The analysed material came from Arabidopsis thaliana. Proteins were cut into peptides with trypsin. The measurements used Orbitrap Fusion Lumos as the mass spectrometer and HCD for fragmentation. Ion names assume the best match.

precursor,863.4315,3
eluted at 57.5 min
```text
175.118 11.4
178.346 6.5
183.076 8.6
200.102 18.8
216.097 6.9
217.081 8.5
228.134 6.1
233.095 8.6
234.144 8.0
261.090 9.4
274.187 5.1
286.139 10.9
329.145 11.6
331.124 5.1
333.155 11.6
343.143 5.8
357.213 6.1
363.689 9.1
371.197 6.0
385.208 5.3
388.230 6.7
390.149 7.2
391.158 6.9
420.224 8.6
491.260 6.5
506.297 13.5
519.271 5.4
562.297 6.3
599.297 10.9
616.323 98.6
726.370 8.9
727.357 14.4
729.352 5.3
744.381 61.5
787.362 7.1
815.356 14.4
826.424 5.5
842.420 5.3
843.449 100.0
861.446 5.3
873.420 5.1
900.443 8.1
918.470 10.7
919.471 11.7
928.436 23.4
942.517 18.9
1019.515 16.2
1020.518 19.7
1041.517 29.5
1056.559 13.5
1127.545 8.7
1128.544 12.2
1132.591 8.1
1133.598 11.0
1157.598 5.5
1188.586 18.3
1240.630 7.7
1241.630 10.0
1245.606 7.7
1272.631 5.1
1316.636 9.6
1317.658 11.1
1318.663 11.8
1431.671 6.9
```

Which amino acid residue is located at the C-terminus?
Arginine, written R.

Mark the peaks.
843.449 = y7 | 616.323 = y5 | 744.381 = y6 | 1041.517 = b9 | 928.436 = b8 | 942.517 = y8 | 200.102 = b2 | 1188.586 = b10 | 727.357 = y6-17 | 815.356 = b7 | 1056.559 = y9 | 329.145 = b3 | 175.118 = y1 | 599.297 = y5-17 | 1316.636 = b12 | 261.090 = internal EM | 233.095 = internal EM-28 | 183.076 = b2-17 | 217.081 = internal DT | 900.443 = a8 | 1245.606 = b11 | 391.158 = internal FGAD | 216.097 = internal TN | 1431.671 = b13 | 388.230 = y3 | 228.134 = internal VQ | 343.143 = internal PMN | 826.424 = y7-17 | 1157.598 = y10 | 519.271 = y4 | 873.420 = b16^2 | 1272.631 = y11 | 274.187 = y2 | 331.124 = internal DTN

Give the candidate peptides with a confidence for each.
AQEMFAHLLFGADTNVVQPMNVR
Match confidence: firm, 99%

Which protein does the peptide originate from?
GDSL esterase/lipase 22 (GLL22, Q1H583), residues 330 to 352; number of other genes with the same peptide: 3.

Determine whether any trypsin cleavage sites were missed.
No missed sites.

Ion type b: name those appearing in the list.
b2, b3, b7, b8, b9, b10, b11, b12, b13 and b16.

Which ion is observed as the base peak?
The m/z 843.449 peak is y7, meaning the last 7 residues (VQPMNVR), charge 1+.